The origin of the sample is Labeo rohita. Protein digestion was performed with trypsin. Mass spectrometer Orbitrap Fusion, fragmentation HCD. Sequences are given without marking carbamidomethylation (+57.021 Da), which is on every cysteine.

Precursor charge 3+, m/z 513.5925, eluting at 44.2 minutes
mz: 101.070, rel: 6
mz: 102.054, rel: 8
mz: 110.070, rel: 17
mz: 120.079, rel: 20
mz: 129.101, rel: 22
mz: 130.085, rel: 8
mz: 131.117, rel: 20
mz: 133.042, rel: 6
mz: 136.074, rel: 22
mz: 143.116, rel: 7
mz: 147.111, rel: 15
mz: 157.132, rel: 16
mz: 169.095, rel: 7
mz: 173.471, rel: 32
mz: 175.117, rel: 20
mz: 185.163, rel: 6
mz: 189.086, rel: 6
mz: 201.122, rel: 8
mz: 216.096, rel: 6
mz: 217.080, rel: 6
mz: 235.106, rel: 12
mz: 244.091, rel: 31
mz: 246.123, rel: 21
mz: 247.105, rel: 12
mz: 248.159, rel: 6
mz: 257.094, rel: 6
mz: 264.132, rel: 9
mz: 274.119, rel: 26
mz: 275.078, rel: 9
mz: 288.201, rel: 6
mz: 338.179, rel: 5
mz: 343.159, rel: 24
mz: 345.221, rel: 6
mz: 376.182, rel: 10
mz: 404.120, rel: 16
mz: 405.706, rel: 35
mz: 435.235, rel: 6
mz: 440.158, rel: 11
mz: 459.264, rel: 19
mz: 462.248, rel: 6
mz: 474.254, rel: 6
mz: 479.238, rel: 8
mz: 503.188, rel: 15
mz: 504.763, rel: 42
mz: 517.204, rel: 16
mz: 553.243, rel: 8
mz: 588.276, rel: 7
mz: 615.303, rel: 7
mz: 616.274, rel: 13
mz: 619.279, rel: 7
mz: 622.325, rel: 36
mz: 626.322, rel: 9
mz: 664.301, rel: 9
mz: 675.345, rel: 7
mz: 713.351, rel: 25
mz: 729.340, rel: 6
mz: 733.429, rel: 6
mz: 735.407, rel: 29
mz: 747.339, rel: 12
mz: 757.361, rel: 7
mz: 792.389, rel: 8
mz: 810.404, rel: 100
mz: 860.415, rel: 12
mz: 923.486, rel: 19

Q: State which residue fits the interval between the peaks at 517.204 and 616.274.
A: A gap of 99.070 fits valine (V), residue mass 99.068.

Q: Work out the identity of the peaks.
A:
- y1, 147.111
- y3, 376.182
- y5, 626.322
- y6, 713.351
- y7, 810.404
- y7²⁺, 405.706
- y8, 923.486
- y8²⁺, 462.248
- b2, 274.119
- b4, 517.204
- b5, 616.274
- y1-H2O, 129.101
- y1-NH3, 130.085
- y7-H2O, 792.389
- a2, 246.123
- a5, 588.276
- internal-SIH, 338.179
- internal-NEV, 343.159
- internal-CNE, 404.120
- internal-PSIH, 435.235
- internal-CNEV, 503.188
- internal-PSIHND, 664.301
- imm(E), 102.054
- imm(H), 110.070
- imm(C(cam)), 133.042

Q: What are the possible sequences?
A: LCNEVLPSIHNDK
How sure: 99%
Other possibilities: n/a
Likely also present: QYLYNVAR (2+, m/z 513.77): y1 175.117, y3 345.221, y4 459.264, y5 622.325, y6 735.407